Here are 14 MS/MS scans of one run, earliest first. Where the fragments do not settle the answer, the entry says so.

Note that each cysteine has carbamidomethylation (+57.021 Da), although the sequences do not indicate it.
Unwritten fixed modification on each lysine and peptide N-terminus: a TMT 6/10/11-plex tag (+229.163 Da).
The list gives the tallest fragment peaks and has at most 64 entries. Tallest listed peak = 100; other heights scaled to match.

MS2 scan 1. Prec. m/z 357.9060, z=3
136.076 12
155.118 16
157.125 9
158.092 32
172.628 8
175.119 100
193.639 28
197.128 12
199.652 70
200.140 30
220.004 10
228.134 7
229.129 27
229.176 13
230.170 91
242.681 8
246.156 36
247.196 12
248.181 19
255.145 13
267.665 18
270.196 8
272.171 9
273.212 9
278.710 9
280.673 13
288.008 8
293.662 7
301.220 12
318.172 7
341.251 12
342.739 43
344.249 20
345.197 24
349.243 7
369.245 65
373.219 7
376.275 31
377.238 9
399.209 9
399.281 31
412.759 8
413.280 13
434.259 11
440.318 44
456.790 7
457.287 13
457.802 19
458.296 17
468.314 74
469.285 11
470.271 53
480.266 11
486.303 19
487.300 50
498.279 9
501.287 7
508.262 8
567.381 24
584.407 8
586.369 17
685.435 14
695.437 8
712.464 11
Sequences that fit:
1. RVVQLAR selected as M+1, probability 0.99
Ions assigned:
ion	m/z
y1 +R	175.119
y2 +A	246.156
y4 +QL	487.300
y5 +V	586.369
y6 +V	685.435
b1++ +R	193.639
b3 +VV	584.407
b4 +Q	712.464
b5++ +L	413.280
y1-NH3	158.092
y2-NH3	229.129
y4-H2O	469.285
y4-NH3	470.271
b2-NH3	468.314
b3-NH3	567.381
b4-NH3	695.437
whole tag	230.170

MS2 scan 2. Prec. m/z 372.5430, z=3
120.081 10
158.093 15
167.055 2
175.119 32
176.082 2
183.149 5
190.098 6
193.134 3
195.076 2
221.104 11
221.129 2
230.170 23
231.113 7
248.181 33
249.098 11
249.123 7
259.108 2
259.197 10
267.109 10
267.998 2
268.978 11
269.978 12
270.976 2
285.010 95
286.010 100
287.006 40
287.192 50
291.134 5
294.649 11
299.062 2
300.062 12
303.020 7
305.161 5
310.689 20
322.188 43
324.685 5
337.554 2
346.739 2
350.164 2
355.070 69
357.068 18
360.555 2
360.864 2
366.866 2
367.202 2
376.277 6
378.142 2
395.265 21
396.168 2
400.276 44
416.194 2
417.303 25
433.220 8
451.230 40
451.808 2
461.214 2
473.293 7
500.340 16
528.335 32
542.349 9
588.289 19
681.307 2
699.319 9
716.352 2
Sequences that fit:
1. GLQHEFR, probability 0.99
Ions assigned:
ion	m/z
y1 +R	175.119
y2 +F	322.188
y3 +E	451.230
y4 +H	588.289
y4++	294.649
y5 +Q	716.352
b1 +G	287.192
b2 +L	400.276
b3 +Q	528.335
y1-NH3	158.093
y2-NH3	305.161
y3-H2O	433.220
y5-NH3	699.319
y5-NH3++	350.164
b4-NH3++	324.685
a1	259.197
a3	500.340
prec-NH3+++	366.866
imm(F)	120.081
whole tag	230.170
prec-NH3+++ 13C	367.202

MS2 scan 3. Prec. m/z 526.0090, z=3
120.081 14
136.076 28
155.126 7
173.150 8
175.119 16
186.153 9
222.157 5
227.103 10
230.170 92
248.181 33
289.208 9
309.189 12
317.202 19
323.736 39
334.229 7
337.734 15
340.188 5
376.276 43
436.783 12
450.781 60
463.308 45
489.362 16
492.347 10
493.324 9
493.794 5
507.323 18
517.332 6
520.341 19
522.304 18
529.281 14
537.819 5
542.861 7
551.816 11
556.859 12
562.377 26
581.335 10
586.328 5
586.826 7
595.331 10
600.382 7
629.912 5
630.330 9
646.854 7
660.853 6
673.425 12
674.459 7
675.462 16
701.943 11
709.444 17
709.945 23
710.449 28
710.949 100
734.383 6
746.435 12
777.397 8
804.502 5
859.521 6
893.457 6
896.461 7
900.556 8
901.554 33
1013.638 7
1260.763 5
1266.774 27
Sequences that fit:
1. KSPELSVK selected as M+1, probability 0.45
2. KSPESLVK selected as M+1, probability 0.30
The peaks leave doubt about the order of one residue pair.
Ions assigned, taking the likeliest candidate:
ion	m/z
y1 +K	376.276
y3 +SV	562.377
y4 +L	675.462
y5 +E	804.502
y6 +P	901.554
b2 +KS	674.459
b2++	337.734
b4 +PE	900.556
b4++	450.781
b5 +L	1013.638
b5++	507.323
internal PEL	340.188
whole tag	230.170

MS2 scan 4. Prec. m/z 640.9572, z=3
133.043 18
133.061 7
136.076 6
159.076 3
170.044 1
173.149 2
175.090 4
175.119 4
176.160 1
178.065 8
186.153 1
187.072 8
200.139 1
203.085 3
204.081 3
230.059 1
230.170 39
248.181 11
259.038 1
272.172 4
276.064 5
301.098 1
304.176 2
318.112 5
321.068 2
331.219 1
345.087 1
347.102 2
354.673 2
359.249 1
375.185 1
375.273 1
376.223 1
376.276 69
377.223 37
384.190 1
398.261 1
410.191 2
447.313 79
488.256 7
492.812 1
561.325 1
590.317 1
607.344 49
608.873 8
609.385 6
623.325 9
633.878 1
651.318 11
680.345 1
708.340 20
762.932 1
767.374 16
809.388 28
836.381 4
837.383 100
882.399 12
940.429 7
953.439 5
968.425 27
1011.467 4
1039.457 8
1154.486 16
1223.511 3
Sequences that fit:
1. ET[Formyl]YGEMADCCAK, probability 0.90
Ions assigned:
ion	m/z
y1 +K	376.276
y2 +A	447.313
y3 +C	607.344
y3++	304.176
y4 +C	767.374
y4++	384.190
y5 +D	882.399
y6 +A	953.439
b2 +ET[Formyl]	488.256
b3 +Y	651.318
b4 +G	708.340
b5 +E	837.383
b6 +M	968.425
b7 +A	1039.457
b8 +D	1154.486
y1-NH3	359.249
y3-NH3	590.317
a1	331.219
a3	623.325
a4	680.345
a5	809.388
a6	940.429
a7	1011.467
internal GE-CO	159.076
internal MA-CO	175.090
internal GE	187.072
internal MA	203.085
internal DC	276.064
internal GEM	318.112
internal CC	321.068
internal ADC	347.102
imm(C(cam))	133.043
imm(Y)	136.076
whole tag	230.170

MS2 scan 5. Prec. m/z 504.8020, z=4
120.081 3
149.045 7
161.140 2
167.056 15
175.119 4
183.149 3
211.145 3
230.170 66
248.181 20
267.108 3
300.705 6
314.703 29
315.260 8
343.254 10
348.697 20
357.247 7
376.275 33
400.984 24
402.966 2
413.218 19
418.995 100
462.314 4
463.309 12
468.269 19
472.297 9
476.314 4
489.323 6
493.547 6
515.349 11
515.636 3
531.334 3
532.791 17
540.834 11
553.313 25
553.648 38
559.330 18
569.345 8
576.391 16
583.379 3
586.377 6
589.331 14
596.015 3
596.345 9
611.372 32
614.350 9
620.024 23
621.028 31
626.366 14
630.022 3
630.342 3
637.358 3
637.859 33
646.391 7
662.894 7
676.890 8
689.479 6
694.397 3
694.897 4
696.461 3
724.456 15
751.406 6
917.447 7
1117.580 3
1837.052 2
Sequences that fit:
1. IERLPLEGNTMRK selected as M+1, probability 0.99
Ions assigned:
ion	m/z
y1 +K	376.275
y6++	468.269
y7++ +E	532.791
y8++ +L	589.331
y9++ +P	637.859
y10++ +L	694.397
b1 +I	343.254
b2 +E	472.297
b3++ +R	314.703
b6++ +LPL	476.314
b7++ +E	540.834
b8++ +G	569.345
b9++ +N	626.366
b10++ +T	676.890
y2-NH3	515.349
y3-NH3	646.391
b3-NH3	611.372
b4-NH3	724.456
a1	315.260
whole tag	230.170
y10++ 13C	694.897

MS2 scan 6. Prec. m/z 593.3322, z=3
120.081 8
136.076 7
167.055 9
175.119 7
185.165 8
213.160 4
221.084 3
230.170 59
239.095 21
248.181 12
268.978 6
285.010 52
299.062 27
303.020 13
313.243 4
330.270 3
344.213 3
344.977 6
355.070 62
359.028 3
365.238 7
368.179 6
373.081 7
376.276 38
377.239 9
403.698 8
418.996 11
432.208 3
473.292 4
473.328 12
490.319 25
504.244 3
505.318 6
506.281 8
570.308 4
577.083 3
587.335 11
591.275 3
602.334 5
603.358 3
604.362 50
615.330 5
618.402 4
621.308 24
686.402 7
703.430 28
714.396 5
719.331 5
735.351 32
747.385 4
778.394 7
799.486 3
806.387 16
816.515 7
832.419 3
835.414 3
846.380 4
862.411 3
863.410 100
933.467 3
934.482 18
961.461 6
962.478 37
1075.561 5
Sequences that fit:
1. FEDNAGVIVNNK, probability 0.99
Ions assigned:
ion	m/z
y1 +K	376.276
y2 +N	490.319
y3 +N	604.362
y4 +V	703.430
y5 +I	816.515
b1 +F	377.239
b2 +E	506.281
b3 +D	621.308
b4 +N	735.351
b5 +A	806.387
b6 +G	863.410
b7 +V	962.478
b8 +I	1075.561
y2-NH3	473.292
y4-NH3	686.402
y5-NH3	799.486
b6-NH3	846.380
a5	778.394
a6	835.414
a7	934.482
prec-H2O+++	587.335
internal VI-CO	185.165
internal VI	213.160
imm(F)	120.081
whole tag	230.170

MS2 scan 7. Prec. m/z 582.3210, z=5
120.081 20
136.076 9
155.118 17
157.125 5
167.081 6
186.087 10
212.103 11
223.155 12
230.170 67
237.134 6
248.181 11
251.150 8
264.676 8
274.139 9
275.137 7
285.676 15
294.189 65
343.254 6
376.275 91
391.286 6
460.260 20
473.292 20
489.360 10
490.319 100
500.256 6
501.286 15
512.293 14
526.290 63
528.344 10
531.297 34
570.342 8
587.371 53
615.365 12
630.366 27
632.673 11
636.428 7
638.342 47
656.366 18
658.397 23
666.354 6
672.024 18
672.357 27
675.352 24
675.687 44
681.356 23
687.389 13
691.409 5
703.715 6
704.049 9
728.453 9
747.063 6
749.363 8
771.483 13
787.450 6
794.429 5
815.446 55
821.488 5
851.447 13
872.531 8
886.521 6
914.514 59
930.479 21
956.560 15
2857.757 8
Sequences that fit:
1. TEAVGQVHIFFQDGM[Oxidation]VTLTPNK selected as M+1, probability 0.90
Ions assigned:
ion	m/z
y1 +K	376.275
y2 +N	490.319
y3 +P	587.371
y3++	294.189
b2 +TE	460.260
b3 +A	531.297
b4 +V	630.366
b5 +G	687.389
b6 +Q	815.446
b7 +V	914.514
b8++ +H	526.290
b10++ +IF	656.366
b13++ +FQD	851.447
y2-NH3	473.292
y3-NH3	570.342
y3-NH3++	285.676
a6	787.450
a7	886.521
internal GQ	186.087
internal PN	212.103
internal HI-CO	223.155
internal VH	237.134
internal HI	251.150
imm(F)	120.081
whole tag	230.170

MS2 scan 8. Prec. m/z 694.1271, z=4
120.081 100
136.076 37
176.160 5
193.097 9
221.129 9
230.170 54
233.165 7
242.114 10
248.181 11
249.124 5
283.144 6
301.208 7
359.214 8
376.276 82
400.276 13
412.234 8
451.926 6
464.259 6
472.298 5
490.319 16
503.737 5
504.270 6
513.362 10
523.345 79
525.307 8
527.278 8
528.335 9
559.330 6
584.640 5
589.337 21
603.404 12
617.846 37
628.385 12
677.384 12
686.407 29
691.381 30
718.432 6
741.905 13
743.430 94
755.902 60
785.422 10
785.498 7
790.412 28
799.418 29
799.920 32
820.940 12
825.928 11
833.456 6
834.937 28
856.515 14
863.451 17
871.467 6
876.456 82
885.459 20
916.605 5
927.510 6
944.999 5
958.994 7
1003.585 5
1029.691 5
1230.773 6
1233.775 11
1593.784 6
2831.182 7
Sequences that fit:
1. AVQHREVQGFESATFLGYFK selected as M+1, probability 0.99
Ions assigned:
ion	m/z
y1 +K	376.276
y2 +F	523.345
y3 +Y	686.407
y4 +G	743.430
y5 +L	856.515
y6 +F	1003.585
b1 +A	301.208
b2 +V	400.276
b3 +Q	528.335
b7++	525.307
b8++ +Q	589.337
b9++ +G	617.846
b9+++	412.234
b10++ +F	691.381
b11++ +E	755.902
b11+++	504.270
b12++ +S	799.418
b13++ +A	834.937
b14++ +T	885.459
b15++ +F	958.994
b12-H2O++	790.412
b13-H2O++	825.928
b14-H2O++	876.456
internal TF-CO	221.129
internal TF	249.124
imm(F)	120.081
imm(Y)	136.076
whole tag	230.170
b12++ 13C	799.920

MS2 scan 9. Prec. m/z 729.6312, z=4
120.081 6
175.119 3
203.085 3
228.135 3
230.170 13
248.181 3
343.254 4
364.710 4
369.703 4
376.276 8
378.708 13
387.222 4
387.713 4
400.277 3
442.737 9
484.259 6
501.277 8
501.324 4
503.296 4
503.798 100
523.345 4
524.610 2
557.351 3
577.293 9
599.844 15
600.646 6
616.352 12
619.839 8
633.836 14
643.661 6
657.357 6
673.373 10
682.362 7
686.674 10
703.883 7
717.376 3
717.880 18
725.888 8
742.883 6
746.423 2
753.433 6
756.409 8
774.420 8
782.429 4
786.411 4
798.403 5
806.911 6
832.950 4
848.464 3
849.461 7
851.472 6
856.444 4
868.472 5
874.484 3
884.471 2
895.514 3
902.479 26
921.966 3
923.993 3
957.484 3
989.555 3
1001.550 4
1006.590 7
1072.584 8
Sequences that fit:
1. IGTDGTQVAMVQFTDDPRTEFK selected as M+1, probability 0.99
Ions assigned:
ion	m/z
y1 +K	376.276
y2 +F	523.345
y4 +TE	753.433
y6 +PR	1006.590
y6++	503.798
y10++	742.883
y11++ +Q	806.911
y12++ +V	856.444
y13++ +M	921.966
y14++ +A	957.484
b1 +I	343.254
b2 +G	400.277
b3 +T	501.324
b4 +D	616.352
b5 +G	673.373
b6 +T	774.420
b7 +Q	902.479
b8 +V	1001.550
b9 +A	1072.584
y6-NH3	989.555
y11-NH3++	798.403
b6-H2O	756.409
b7-H2O	884.471
a6	746.423
a7	874.484
internal AM	203.085
internal QV	228.135
imm(F)	120.081
whole tag	230.170

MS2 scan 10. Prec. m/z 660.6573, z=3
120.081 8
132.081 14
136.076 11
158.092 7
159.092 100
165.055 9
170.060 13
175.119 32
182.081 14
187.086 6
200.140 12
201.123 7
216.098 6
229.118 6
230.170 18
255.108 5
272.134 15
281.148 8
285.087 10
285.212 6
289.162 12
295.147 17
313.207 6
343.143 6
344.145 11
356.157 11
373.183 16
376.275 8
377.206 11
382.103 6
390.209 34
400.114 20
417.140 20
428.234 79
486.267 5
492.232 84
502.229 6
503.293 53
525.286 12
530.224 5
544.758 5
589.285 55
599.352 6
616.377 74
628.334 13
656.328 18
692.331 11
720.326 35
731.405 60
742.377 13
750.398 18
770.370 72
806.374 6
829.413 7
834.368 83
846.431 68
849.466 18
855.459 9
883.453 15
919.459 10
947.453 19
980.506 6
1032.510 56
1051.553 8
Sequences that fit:
1. M[Oxidation]DPMNIWDDIITNR selected as M+1, probability 0.99
Ions assigned:
ion	m/z
y1 +R	175.119
y2 +N	289.162
y3 +T	390.209
y4 +I	503.293
y5 +I	616.377
y6 +D	731.405
y7 +D	846.431
y8 +W	1032.510
b1 +M[Oxidation]	377.206
b2 +D	492.232
b3 +P	589.285
b4 +M	720.326
b5 +N	834.368
b6 +I	947.453
y1-NH3	158.092
y2-NH3	272.134
y3-NH3	373.183
y4-NH3	486.267
y5-NH3	599.352
y7-NH3	829.413
b2-CH4SO	428.234
b3-CH4SO	525.286
b4-CH4SO	656.328
b5-CH4SO	770.370
b6-CH4SO	883.453
a4	692.331
a5	806.374
a6	919.459
internal DI-CO	201.123
internal TN	216.098
internal DI	229.118
internal PMN	343.143
internal DDI	344.145
internal WDD	417.140
internal IWDD	530.224
imm(W)	159.092
whole tag	230.170

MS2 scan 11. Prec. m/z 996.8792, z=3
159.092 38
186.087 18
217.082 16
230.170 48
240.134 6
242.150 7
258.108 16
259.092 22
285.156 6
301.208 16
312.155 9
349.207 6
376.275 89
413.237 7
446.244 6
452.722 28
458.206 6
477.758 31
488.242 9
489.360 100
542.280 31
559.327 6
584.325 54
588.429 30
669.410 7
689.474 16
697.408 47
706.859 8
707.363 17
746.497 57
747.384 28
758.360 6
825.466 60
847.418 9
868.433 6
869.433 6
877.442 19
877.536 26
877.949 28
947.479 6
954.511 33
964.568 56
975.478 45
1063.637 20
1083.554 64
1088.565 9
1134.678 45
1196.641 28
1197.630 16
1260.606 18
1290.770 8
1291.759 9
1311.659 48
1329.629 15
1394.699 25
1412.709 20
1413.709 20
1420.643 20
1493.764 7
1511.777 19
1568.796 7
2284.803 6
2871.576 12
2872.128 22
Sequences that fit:
1. AGPELQEELDTVGQGVAVSMGTVLK selected as M+2, probability 0.99
Ions assigned:
ion	m/z
y1 +K	376.275
y2 +L	489.360
y3 +V	588.429
y4 +T	689.474
y5 +G	746.497
y6 +M	877.536
y7 +S	964.568
y8 +V	1063.637
y9 +A	1134.678
y11 +GV	1290.770
b1 +A	301.208
b4 +GPE	584.325
b5 +L	697.408
b6 +Q	825.466
b7 +E	954.511
b8 +E	1083.554
b9 +L	1196.641
b10 +D	1311.659
b11 +T	1412.709
b12 +V	1511.777
b13 +G	1568.796
y9-NH3++	559.327
b11-H2O	1394.699
b12-H2O	1493.764
a5	669.410
internal GQ	186.087
internal DT	217.082
internal LQ	242.150
internal QE	258.108
internal EE	259.092
internal VGQ	285.156
whole tag	230.170
b11 13C	1413.709

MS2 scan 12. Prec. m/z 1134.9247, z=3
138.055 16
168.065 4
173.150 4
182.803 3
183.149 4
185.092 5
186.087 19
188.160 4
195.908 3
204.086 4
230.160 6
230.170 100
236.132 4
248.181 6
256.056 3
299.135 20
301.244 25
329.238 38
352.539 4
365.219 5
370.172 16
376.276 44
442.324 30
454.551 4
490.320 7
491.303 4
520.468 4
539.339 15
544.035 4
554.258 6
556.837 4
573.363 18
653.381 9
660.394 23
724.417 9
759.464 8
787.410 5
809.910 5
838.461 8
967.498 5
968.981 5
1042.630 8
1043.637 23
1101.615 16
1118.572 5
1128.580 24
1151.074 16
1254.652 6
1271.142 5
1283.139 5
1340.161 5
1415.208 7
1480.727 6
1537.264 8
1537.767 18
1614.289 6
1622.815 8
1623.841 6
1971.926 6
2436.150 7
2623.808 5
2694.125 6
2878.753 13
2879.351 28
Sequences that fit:
1. VLMSVLNDNSRDMTEVISSLENANYK selected as M+2, probability 0.98
Ions assigned:
ion	m/z
y1 +K	376.276
y2 +Y	539.339
y3 +N	653.381
y4 +A	724.417
y5 +N	838.461
y6 +E	967.498
y9 +SSL	1254.652
b1 +V	329.238
b2 +L	442.324
b3 +M	573.363
b4 +S	660.394
b5 +V	759.464
b8 +LND	1101.615
b12++	787.410
a1	301.244
prec-NH3+++	1128.580
whole tag	230.170

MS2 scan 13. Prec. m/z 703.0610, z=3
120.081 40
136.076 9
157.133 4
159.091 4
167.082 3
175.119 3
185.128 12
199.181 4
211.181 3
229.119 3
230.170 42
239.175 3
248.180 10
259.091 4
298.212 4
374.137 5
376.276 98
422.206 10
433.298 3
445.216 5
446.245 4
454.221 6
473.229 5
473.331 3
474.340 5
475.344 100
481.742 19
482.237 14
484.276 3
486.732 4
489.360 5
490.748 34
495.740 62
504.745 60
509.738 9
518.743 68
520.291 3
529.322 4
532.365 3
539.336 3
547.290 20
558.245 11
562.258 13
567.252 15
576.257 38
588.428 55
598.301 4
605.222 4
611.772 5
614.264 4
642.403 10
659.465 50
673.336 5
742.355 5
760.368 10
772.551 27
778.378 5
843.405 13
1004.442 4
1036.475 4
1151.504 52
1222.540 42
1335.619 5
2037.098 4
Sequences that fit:
1. SETS[Dehydrated]GSFEDALLAIVK, probability 0.85
Ions assigned:
ion	m/z
y1 +K	376.276
y2 +V	475.344
y3 +I	588.428
y4 +A	659.465
y5 +L	772.551
b2 +SE	446.245
b3 +T	547.290
b5 +S[Dehydrated]G	673.336
b6 +S	760.368
b8 +FE	1036.475
b9 +D	1151.504
b10 +A	1222.540
b11 +L	1335.619
b4-H2O	598.301
b6-H2O	742.355
internal AL-CO	157.133
internal AL	185.128
internal ALL	298.212
imm(F)	120.081
whole tag	230.170

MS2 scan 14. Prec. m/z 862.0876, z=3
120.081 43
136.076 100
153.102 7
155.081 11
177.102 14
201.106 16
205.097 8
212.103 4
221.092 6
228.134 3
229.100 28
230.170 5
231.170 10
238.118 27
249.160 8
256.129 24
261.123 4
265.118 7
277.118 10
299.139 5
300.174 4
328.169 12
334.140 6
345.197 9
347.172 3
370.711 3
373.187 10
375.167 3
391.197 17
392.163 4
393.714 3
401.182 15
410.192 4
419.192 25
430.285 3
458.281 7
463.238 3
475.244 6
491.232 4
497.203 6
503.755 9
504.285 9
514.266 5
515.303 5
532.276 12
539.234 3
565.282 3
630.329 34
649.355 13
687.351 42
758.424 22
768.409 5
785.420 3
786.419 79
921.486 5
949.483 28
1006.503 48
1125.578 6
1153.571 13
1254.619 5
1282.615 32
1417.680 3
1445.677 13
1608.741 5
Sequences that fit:
1. DLGDGVYGFEYYPMVPGTYIV, probability 0.99
Ions assigned:
ion	m/z
y2 +IV	231.170
y6	649.355
b1 +D	345.197
b2 +L	458.281
b3 +G	515.303
b4 +D	630.329
b5 +G	687.351
b6 +V	786.419
b7 +Y	949.483
b8 +G	1006.503
b9 +F	1153.571
b10 +E	1282.615
b11 +Y	1445.677
b12 +Y	1608.741
b6-H2O	768.409
a2	430.285
a6	758.424
a7	921.486
a9	1125.578
a10	1254.619
a11	1417.680
internal PG	155.081
internal GF-CO	177.102
internal PM-CO	201.106
internal GF	205.097
internal YG	221.092
internal PM	229.100
internal PGT-H2O	238.118
internal PGT	256.129
internal YP	261.123
internal TY	265.118
internal FE	277.118
internal PMV	328.169
internal GFE	334.140
internal YPM	392.163
internal PGTY	419.192
internal YPMV	491.232
internal YGFE	497.203
internal PGTYI	532.276
imm(F)	120.081
imm(Y)	136.076
whole tag	230.170

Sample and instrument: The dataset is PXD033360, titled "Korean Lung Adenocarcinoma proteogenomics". Sample organism: Homo sapiens. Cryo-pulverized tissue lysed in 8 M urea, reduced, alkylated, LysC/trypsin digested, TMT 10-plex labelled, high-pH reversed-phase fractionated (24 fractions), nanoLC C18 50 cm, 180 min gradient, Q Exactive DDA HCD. Sample details: material: lung tissue; clinical group: never-smoker lung adenocarcinoma without EGFR or ALK alteration; extract: tryptic peptides, high-pH reversed-phase fraction, global proteome; fraction: 10. Proteolytic enzyme: trypsin. The spectra come from Q Exactive, and fragmentation was by HCD.